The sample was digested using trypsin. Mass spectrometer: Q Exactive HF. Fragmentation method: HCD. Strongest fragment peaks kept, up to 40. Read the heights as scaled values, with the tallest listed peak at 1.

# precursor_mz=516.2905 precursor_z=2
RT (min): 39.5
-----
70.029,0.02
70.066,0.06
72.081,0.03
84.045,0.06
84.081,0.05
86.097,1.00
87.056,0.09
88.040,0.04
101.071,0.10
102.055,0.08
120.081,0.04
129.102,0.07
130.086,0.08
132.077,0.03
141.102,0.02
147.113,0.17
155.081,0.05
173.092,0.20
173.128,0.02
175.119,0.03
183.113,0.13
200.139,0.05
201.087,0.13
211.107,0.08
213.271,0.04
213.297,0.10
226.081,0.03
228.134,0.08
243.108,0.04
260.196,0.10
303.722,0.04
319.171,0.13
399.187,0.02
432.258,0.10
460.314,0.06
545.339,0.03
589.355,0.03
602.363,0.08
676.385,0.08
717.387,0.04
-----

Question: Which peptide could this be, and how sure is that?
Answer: LNQSESIIK
Estimated probability: 0.99

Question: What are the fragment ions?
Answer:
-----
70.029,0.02 ?
70.066,0.06 ?
72.081,0.03 ?
84.045,0.06 Imm-E-18
84.081,0.05 Imm-K-17
86.097,1.00 Imm-L/I
87.056,0.09 Imm-N
88.040,0.04 ?
101.071,0.10 Imm-Q
102.055,0.08 Imm-E
120.081,0.04 ?
129.102,0.07 y1-18
130.086,0.08 y1-17
132.077,0.03 ?
141.102,0.02 ?
147.113,0.17 y1
155.081,0.05 ?
173.092,0.20 ?
173.128,0.02 ?
175.119,0.03 ?
183.113,0.13 ?
200.139,0.05 a2
201.087,0.13 ?
211.107,0.08 b2-17
213.271,0.04 ?
213.297,0.10 ?
226.081,0.03 ?
228.134,0.08 b2
243.108,0.04 int NQ
260.196,0.10 y2
303.722,0.04 ?
319.171,0.13 ?
399.187,0.02 ?
432.258,0.10 ?
460.314,0.06 y4
545.339,0.03 ?
589.355,0.03 y5
602.363,0.08 ?
676.385,0.08 y6
717.387,0.04 ?
-----

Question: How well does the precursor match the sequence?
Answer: That is an error of +0.6 ppm, since the calculated m/z is 516.2902.

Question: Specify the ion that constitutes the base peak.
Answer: At m/z 86.097 the ion is Imm-L/I, which denotes the immonium ion of leucine or isoleucine.

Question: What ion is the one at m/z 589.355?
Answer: The annotation at m/z 589.355 is y5, which stands for the last 5 residues (ESIIK), charge 1+.

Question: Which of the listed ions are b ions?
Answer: b2.